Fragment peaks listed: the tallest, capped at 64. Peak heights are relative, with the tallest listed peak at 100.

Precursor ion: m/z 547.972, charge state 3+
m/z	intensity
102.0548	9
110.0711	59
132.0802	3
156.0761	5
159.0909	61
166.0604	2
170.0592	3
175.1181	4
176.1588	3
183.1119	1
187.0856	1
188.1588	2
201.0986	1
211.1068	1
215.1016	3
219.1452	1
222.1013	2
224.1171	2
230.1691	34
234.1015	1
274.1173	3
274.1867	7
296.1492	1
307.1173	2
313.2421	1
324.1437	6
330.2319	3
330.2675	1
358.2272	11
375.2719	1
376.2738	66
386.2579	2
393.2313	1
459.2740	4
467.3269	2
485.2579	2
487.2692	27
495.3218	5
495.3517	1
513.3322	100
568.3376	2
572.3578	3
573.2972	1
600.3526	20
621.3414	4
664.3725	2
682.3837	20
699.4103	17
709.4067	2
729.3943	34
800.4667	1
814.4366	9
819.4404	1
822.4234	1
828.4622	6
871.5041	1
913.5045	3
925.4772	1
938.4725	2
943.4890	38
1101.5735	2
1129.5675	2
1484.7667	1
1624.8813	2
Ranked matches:
- [TMT6plex]-QELEVDWHK[TMT6plex] (firm, 99%)
Mods: a TMT 6/10/11-plex tag on the N-terminus and a TMT 6/10/11-plex tag on K9 | Cleavages seen: 8 of 8 | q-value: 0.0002 | Protein match: Sodium/potassium-transporting ATPase subunit alpha (NEMVEDRAFT_v1g245490, A7SII2) | Protein positions: 72-80 | Protein's organism: Nematostella vectensis | Order taken from the database: none
Identified fragments: E immonium = 102.0548 | H immonium = 110.0711 | W immonium = 159.0909 | int VD = 215.1016 | whole tag = 230.1691 | int WH-CO = 296.1492 | int WH = 324.1437 | a1 = 330.2319 | b1 = 358.2272 | y1 = 376.2738 | a2 = 459.2740 | b2 = 487.2692 | y2-H2O = 495.3218 | y2 = 513.3322 | a3 = 572.3578 | b3 = 600.3526 | y3-NH3 = 682.3837 | y3 = 699.4103 | b4 = 729.3943 | a5 = 800.4667 | y4 = 814.4366 | b5 = 828.4622 | y5 = 913.5045 | b6-H2O = 925.4772 | b6 = 943.4890 | a7 = 1101.5735 | b7 = 1129.5675

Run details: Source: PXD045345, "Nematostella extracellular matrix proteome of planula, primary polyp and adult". The material is from Nematostella vectensis. Experimental condition: material: decellularized mesoglea (extracellular matrix). Peptides were generated by digestion with trypsin. The spectra were recorded on Q Exactive.